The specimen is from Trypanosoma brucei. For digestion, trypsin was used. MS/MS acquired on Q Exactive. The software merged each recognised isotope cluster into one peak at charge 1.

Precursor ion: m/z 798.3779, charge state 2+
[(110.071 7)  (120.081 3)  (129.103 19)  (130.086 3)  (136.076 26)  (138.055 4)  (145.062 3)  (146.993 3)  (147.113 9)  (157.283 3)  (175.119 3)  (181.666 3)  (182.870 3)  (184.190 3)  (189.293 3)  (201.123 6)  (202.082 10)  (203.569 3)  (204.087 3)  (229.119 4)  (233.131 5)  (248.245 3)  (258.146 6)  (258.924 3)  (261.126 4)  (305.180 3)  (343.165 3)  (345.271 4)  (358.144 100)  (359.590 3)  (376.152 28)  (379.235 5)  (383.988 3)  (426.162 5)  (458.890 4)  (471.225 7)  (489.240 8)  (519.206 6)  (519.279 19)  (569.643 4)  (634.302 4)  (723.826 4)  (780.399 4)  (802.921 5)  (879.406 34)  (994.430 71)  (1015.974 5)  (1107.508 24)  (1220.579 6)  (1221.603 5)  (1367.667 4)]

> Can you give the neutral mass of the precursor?
1594.741 Da, i.e. (m/z − 1.00728) × 2.

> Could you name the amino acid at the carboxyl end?
Lysine (K).

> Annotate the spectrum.
147.11 = y1 | 519.28 = y5 | 634.30 = y6 | 879.41 = y9 | 994.43 = y10 | 1107.51 = y11 | 1220.58 = y12 | 229.12 = b2 | 376.15 = b3 | 489.24 = b4 | 129.10 = y1-H2O | 130.09 = y1-NH3 | 258.15 = y2-H2O | 358.14 = b3-H2O | 471.23 = b4-H2O | 201.12 = a2 | 145.06 = internal GS | 233.13 = internal M(ox)L-CO | 261.13 = internal M(ox)L

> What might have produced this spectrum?
EVM(ox)LIDGSTDSGVEK
Certainty: 99%

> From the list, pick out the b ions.
b2, b3 and b4.

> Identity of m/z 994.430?
It is y10 at m/z 994.430: the last 10 residues (DGSTDSGVEK), charge 1+.

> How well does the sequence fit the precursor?
The calculated m/z equals 798.3771; accordingly, the error equals +1.0 ppm.